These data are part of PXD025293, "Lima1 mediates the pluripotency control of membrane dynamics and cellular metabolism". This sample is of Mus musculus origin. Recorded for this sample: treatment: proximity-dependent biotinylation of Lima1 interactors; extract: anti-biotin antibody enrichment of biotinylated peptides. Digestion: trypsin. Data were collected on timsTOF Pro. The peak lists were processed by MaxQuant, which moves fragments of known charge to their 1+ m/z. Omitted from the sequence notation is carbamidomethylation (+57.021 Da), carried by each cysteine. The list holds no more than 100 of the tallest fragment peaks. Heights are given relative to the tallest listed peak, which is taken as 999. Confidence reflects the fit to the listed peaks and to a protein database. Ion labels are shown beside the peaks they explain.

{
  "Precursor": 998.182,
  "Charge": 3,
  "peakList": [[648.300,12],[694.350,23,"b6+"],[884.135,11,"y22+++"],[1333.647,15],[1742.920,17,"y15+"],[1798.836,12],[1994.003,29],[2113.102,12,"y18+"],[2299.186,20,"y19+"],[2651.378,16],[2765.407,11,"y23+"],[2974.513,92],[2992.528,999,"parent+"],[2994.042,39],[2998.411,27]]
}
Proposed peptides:
* NIDHTLWLEQPENIATCIALRPYPK, tentative, 60%
* anything else, tentative, 40%